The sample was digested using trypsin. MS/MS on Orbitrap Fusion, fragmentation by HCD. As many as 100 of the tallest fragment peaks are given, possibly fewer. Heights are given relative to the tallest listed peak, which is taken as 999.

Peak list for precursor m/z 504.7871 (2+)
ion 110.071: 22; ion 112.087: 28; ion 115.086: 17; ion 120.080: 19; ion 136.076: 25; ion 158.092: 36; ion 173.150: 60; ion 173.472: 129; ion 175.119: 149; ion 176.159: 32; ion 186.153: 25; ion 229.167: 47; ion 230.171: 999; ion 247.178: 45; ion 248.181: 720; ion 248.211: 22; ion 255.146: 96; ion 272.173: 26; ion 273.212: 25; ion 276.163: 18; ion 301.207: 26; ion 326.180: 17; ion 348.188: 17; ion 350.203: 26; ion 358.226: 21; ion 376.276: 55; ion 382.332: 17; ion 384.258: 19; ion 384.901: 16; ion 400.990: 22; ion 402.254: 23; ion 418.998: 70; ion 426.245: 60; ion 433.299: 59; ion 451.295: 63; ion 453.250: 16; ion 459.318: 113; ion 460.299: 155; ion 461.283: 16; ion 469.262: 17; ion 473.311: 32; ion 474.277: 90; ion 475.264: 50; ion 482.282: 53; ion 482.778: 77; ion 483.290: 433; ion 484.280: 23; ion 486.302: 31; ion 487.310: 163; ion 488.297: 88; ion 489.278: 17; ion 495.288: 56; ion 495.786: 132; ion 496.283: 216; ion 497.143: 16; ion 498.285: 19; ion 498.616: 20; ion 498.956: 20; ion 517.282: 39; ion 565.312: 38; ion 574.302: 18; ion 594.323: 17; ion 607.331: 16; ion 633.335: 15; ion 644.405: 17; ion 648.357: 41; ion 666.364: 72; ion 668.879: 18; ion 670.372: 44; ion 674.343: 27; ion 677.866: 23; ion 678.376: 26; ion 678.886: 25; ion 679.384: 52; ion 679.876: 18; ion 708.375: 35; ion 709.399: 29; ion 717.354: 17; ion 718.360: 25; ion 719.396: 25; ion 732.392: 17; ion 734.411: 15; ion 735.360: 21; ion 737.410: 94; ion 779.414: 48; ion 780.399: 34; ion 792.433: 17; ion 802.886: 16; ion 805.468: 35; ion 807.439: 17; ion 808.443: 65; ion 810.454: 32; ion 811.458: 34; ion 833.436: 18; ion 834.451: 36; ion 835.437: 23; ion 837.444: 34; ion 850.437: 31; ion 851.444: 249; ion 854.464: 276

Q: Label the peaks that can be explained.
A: {"y1 +R": 175.119, "y2 +P": 272.173, "y5 +YTA": 607.331, "y6 +T": 708.375, "b1 +[TMT6plex]-A": 301.207, "b2 +T": 402.254, "b3 +Y": 565.312, "b4 +T": 666.364, "b5 +A": 737.410, "b6 +P": 834.451, "y1-17": 158.092, "y2-17": 255.146, "y3-17": 326.180, "y4-18": 426.245, "b4-18": 648.357, "b5-18": 719.396, "a1": 273.212, "parent-18^2": 495.786, "parent-17^2": 496.283, "Imm-R-17": 112.087, "Imm-Y": 136.076, "intact tag": 230.171}

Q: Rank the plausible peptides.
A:
- [TMT6plex]-ATYTAPR	near certain

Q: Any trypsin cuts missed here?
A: None present.

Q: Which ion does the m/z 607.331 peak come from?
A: The signal at m/z 607.331 corresponds to y5, namely the last 5 residues (YTAPR), charge 1+.

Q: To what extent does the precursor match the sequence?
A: The calculated value is m/z 504.7874, and the resulting error is -0.6 ppm.

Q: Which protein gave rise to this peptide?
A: Uncharacterized protein (CHLRE_03g205800v5, A0A2K3DZ45), residues 203 to 209.